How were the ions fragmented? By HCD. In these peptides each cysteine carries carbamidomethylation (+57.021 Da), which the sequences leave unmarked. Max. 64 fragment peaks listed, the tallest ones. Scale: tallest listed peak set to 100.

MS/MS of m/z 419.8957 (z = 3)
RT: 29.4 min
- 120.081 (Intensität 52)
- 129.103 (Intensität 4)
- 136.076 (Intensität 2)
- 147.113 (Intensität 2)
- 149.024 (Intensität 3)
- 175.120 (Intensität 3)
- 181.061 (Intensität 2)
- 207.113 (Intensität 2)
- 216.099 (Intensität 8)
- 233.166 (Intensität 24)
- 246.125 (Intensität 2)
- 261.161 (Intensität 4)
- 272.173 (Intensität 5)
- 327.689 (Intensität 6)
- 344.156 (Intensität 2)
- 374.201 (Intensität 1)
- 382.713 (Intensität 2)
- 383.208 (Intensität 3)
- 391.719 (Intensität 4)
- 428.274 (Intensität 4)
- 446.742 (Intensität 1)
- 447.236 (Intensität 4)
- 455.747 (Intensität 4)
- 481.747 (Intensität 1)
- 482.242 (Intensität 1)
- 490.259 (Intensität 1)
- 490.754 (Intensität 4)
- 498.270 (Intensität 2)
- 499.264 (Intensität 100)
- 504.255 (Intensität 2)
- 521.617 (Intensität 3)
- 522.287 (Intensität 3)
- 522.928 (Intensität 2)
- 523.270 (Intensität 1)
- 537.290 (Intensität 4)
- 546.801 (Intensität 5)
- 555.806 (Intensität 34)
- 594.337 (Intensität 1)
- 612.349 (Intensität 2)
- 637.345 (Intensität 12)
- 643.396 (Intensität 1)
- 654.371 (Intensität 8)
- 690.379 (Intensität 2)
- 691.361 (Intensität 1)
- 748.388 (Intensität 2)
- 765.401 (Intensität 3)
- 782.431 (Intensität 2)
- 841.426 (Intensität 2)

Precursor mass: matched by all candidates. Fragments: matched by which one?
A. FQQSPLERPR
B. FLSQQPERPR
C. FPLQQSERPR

Option B.

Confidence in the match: 99%
Annotation: imm(F) (120.08), y1 (175.12), SQ internal (216.10), a2 (233.17), b2 (261.16), y2 (272.17), y5 2+ (327.69), SQQ internal (344.16), y6-H2O 2+ (382.71), y6-NH3 2+ (383.21), y6 2+ (391.72), y3 (428.27), y7-H2O 2+ (446.74), y7-NH3 2+ (447.24), y7 2+ (455.75), y8-H2O 2+ (490.26), y8-NH3 2+ (490.75), y8 2+ (499.26), y9-H2O 2+ (546.80), y9 2+ (555.81), y5-NH3 (637.35), y5 (654.37), y6-NH3 (765.40), y6 (782.43)